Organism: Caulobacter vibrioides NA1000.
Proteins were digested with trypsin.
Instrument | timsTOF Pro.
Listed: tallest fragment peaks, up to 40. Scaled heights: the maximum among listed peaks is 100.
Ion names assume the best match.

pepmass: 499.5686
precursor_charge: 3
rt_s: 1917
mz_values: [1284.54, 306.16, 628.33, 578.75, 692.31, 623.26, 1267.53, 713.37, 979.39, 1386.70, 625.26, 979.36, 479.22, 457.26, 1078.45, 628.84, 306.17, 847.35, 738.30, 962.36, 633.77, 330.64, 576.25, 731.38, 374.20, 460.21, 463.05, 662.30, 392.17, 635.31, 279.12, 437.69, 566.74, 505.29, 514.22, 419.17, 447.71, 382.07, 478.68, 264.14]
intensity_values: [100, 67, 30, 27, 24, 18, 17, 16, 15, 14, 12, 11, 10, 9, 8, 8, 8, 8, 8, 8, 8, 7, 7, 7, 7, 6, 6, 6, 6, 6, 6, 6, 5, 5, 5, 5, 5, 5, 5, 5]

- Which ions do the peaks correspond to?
  y2 +MR (306.16), y5 +MAD (623.26), y6 +D (738.30), y9++ +FDR (578.75), y10 +Q (1284.54), y11++ +V (692.31), y10-NH3 (1267.53), y10-H2O++ (633.77)

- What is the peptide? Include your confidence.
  {"LVQFDRDMADMR": "secure, 99%"}

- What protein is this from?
  Poly(3-hydroxyalkanoate) depolymerase (CCNA_00250, A0A0H3C4T8), residues 89 to 100.

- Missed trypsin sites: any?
  Total missed: 1 (after R6).

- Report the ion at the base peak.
  The peak at m/z 1284.54 is y10: the last 10 residues (QFDRDMADMR), charge 1+.